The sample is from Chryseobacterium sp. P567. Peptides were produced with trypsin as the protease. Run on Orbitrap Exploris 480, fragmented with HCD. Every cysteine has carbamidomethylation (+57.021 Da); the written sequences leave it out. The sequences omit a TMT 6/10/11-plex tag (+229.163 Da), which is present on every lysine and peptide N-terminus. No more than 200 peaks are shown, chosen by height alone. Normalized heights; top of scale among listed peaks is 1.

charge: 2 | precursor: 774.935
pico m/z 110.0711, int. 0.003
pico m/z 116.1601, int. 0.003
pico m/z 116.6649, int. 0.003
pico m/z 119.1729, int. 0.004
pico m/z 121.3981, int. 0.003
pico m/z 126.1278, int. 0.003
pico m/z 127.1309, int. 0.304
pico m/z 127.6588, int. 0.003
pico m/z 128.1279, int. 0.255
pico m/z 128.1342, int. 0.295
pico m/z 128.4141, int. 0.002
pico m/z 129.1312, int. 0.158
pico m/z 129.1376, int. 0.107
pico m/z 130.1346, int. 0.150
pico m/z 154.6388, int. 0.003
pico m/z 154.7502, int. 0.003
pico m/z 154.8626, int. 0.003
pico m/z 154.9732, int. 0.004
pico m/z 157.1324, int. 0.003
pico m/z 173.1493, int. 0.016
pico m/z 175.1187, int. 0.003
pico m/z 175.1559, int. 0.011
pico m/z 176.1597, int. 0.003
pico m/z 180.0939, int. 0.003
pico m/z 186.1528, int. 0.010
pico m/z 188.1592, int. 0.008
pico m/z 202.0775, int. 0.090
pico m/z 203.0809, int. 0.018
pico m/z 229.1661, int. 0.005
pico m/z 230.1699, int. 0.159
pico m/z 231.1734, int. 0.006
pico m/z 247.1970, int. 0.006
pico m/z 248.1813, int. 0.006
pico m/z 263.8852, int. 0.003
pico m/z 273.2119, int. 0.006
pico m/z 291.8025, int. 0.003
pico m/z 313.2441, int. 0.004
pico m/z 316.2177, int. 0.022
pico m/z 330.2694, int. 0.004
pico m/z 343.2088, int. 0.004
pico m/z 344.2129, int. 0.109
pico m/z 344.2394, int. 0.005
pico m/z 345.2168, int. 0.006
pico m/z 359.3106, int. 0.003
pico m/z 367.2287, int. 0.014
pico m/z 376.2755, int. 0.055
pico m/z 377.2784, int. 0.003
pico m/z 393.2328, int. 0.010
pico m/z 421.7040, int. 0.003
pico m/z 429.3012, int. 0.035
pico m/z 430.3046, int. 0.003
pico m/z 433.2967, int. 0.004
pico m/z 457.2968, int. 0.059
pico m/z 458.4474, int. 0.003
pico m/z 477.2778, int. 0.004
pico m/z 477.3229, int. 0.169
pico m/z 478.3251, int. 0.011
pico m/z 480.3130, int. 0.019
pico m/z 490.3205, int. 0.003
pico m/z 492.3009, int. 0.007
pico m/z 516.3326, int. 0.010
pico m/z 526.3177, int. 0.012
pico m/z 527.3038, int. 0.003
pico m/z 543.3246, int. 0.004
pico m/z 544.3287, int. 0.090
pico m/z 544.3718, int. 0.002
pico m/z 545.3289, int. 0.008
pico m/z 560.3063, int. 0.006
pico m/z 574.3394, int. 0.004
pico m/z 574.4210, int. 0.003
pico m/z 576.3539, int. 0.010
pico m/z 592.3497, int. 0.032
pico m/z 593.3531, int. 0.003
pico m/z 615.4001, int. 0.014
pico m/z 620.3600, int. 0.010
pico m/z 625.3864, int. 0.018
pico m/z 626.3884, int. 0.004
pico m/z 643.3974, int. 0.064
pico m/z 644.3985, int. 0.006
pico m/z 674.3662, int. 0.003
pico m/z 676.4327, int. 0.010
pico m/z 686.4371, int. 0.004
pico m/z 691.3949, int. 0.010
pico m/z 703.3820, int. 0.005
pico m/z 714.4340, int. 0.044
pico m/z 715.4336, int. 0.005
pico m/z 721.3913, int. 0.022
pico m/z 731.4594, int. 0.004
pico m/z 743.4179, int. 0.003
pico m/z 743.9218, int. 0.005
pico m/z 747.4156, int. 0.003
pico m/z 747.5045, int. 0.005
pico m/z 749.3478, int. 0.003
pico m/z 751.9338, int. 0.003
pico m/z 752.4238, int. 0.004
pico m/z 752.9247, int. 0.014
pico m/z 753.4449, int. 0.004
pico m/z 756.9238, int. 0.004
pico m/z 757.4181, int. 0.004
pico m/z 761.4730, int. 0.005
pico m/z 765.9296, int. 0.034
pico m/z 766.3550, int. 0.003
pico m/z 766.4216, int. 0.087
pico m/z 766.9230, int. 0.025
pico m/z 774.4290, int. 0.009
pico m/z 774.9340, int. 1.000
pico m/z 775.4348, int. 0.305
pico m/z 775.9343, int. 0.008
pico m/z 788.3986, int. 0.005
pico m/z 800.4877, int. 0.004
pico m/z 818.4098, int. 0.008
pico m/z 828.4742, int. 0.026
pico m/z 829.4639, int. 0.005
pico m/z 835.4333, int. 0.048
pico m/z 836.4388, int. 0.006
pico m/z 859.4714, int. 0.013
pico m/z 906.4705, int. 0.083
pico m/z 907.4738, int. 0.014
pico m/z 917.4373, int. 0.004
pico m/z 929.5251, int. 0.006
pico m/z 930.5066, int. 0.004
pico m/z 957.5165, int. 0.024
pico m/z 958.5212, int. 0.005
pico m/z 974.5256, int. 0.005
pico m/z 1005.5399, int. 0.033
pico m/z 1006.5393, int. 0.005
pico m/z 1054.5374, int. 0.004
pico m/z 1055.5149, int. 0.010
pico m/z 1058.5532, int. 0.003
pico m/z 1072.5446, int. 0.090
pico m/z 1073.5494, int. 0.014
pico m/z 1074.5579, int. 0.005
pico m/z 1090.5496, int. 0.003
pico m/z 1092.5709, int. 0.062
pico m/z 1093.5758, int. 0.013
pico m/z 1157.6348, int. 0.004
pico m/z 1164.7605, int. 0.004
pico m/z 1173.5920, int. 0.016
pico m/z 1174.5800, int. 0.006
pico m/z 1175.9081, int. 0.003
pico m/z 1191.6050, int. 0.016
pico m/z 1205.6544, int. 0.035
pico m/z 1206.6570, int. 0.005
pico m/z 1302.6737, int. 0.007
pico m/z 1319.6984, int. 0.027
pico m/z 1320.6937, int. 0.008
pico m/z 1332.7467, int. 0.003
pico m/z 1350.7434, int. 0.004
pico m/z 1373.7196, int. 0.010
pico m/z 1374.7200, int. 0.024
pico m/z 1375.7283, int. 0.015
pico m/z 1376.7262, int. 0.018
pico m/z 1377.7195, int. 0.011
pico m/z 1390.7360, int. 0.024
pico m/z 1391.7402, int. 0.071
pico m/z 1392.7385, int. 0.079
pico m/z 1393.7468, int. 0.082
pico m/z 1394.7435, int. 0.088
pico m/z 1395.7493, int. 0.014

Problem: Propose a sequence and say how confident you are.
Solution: NLSVANEDTK, probability 99%

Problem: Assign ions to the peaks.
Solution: 126.1278 is tag reporter | 127.1309 is tag reporter | 128.1279 is tag reporter | 128.1342 is tag reporter | 129.1312 is tag reporter | 129.1376 is tag reporter | 130.1346 is tag reporter | 230.1699 is whole tag | 231.1734 is whole tag isotope | 316.2177 is a1 | 344.2129 is b1 | 345.2168 is b1 isotope | 376.2755 is y1 | 377.2784 is y1 isotope | 429.3012 is a2 | 430.3046 is a2 isotope | 457.2968 is b2 | 477.3229 is y2 | 478.3251 is y2 isotope | 516.3326 is a3 | 526.3177 is b3-H2O | 527.3038 is b3-NH3 | 544.3287 is b3 | 545.3289 is b3 isotope | 574.3394 is y3-H2O | 592.3497 is y3 | 593.3531 is y3 isotope | 615.4001 is a4 | 625.3864 is b4-H2O | 626.3884 is b4-H2O isotope | 643.3974 is b4 | 644.3985 is b4 isotope | 686.4371 is a5 | 703.3820 is y4-H2O | 714.4340 is b5 | 715.4336 is b5 isotope | 721.3913 is y4 | 765.9296 is p-H2O^2+ | 766.4216 is p-NH3^2+ | 766.9230 is p-NH3^2+ isotope | 774.9340 is p^2+ | 775.4348 is p^2+ isotope | 775.9343 is p^2+ 2nd isotope | 818.4098 is y5-NH3 | 828.4742 is b6 | 835.4333 is y5 | 836.4388 is y5 isotope | 906.4705 is y6 | 907.4738 is y6 isotope | 929.5251 is a7 | 957.5165 is b7 | 958.5212 is b7 isotope | 1005.5399 is y7 | 1006.5393 is y7 isotope | 1054.5374 is b8-H2O | 1055.5149 is b8-NH3 | 1072.5446 is b8 | 1073.5494 is b8 isotope | 1074.5579 is b8 2nd isotope | 1092.5709 is y8 | 1093.5758 is y8 isotope | 1173.5920 is b9 | 1205.6544 is y9 | 1206.6570 is y9 isotope

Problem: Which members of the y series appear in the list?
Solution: y1, y2, y3, y4, y5, y6, y7, y8 and y9.

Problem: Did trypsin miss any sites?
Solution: No missed cleavages.

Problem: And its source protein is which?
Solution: Electron transfer flavoprotein subunit alpha/FixB family protein (EG352_04240, A0A1Z3W113, Chryseobacterium indologenes), residues 170 to 179 (shared; other genes: 3).